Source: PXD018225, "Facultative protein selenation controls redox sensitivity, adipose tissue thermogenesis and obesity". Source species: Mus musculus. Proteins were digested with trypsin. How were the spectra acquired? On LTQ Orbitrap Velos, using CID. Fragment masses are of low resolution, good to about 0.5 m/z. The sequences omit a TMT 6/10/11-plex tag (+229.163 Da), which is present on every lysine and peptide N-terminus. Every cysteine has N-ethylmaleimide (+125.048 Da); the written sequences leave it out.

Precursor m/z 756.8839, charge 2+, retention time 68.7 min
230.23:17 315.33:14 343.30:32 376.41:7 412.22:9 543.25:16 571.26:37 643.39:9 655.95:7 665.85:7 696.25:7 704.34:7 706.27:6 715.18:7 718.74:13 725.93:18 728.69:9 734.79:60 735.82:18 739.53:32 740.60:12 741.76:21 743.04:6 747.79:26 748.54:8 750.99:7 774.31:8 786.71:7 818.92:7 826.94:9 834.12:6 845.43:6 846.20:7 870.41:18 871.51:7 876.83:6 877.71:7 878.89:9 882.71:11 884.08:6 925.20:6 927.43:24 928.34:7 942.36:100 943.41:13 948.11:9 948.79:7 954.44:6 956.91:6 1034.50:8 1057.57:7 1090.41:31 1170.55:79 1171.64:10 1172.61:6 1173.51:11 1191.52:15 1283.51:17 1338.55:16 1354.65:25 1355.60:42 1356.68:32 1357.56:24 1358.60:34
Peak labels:
643.39	y5
774.31	y6 +M
845.43	y7 +A
942.36	y8 +P
1170.55	y9 +C
343.30	b1 +L
571.26	b2 +C
739.53	b4 +PA
870.41	b5 +M
927.43	b6 +G
1090.41	b7 +Y
1191.52	b8 +T
1338.55	b9 +F
1173.51	b8-H2O
315.33	a1
543.25	a2
747.79	precursor-H2O^2
740.60	b4+i
871.51	b5+i
928.34	b6+i
943.41	y8+i
1171.64	y9+i
Suggested sequence: LCPAMGYTFR (very strong, 99%)
Mods: only the fixed ones | Calculated mass: 1511.7468 Da | Share of listed intensity explained: 49% | Bond coverage: 9 of 9 | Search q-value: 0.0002 | Protein: Fibronectin type III domain-containing protein 3B (Fndc3b, Q6NWW9) | Location: 444-453 | Neutral mass: 1511.753 Da | Order taken from the database: none